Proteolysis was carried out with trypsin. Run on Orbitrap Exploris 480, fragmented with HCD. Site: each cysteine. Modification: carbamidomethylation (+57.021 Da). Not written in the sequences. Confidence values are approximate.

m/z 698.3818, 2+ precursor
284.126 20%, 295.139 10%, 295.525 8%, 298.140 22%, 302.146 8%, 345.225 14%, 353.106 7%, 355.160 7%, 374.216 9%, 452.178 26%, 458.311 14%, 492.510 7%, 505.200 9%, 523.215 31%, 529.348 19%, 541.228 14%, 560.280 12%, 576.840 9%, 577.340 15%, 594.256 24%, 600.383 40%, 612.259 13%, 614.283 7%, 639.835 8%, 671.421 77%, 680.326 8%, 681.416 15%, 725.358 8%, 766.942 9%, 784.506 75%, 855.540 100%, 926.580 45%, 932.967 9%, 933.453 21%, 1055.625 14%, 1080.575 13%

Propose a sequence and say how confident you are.
EGGPEAALAAALLGR, confident, 99%

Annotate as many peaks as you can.
m/z 284.126: internal GPE
m/z 298.140: internal PEA
m/z 345.225: y3
m/z 355.160: internal GPEA
m/z 452.178: b5-H2O
m/z 458.311: y4
m/z 523.215: b6-H2O
m/z 529.348: y5
m/z 541.228: b6
m/z 576.840: y12++
m/z 594.256: b7-H2O
m/z 600.383: y6
m/z 612.259: b7
m/z 671.421: y7
m/z 725.358: b8
m/z 784.506: y8
m/z 855.540: y9
m/z 926.580: y10
m/z 1055.625: y11

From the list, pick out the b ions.
b6, b7 and b8.

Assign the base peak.
m/z 855.540, ion y9, the last 9 residues (ALAAALLGR), charge 1+.

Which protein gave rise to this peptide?
PBS lyase HEAT-like repeat protein (MXAN_3838, Q1D5Q3), residues 590 to 604.

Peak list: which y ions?
y3, y4, y5, y6, y7, y8, y9, y10, y11 and y12.